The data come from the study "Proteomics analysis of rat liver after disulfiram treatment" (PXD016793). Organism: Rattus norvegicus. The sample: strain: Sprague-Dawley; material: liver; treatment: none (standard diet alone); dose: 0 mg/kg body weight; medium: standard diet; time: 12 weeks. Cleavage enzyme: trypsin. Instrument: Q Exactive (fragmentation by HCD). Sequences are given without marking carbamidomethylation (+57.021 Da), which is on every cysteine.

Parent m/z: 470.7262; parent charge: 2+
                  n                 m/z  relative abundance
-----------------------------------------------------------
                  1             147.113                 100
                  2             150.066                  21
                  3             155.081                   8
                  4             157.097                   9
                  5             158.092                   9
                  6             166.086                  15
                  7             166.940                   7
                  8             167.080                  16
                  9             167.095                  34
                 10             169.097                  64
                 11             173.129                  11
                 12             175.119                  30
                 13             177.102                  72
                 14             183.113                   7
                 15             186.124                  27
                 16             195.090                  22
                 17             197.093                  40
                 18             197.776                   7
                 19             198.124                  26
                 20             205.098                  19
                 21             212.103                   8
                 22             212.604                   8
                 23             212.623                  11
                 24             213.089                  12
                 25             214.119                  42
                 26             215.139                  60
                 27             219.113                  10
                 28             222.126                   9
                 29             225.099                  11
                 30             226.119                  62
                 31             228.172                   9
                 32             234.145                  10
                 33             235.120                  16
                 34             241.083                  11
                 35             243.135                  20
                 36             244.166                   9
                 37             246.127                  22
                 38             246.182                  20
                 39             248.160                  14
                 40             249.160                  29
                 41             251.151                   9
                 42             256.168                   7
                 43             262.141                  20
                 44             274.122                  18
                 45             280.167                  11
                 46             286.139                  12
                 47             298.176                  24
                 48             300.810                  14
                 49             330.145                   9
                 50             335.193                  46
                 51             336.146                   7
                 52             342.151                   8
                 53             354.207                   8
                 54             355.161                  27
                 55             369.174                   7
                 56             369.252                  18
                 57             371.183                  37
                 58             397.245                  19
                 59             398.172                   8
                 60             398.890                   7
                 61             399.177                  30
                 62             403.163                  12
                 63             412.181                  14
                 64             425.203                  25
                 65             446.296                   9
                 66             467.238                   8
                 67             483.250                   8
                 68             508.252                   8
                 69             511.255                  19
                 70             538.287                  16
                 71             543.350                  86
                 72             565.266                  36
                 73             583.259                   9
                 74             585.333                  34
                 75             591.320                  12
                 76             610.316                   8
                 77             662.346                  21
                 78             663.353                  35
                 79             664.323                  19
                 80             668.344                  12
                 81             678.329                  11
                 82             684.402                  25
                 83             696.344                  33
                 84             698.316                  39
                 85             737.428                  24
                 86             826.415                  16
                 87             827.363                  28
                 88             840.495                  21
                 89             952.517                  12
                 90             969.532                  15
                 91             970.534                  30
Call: LECLYDK
Assignment confidence: 99%
Also possible: none close
Molecular formula: C41H65N9O14S | Calculated monoisotopic mass: 939.4372 Da | Error: +0.7 ppm | Share of listed intensity explained: 17% | Bonds covered: 6 of 6 | Species: Rattus norvegicus
Marked peaks: 147.113 is y1, 215.139 is a2, 243.135 is b2, 262.141 is y2, 403.163 is b3, 425.203 is y3, 538.287 is y4, 698.316 is y5, 827.363 is y6
Looks chimeric with: GFGHPSLVK, charge 2, m/z 471.26; its peaks: 205.098 is b2, 246.182 is y2, 399.177 is b4, 446.296 is y4, 543.350 is y5, 583.259 is b6, 696.344 is b7, 737.428 is y7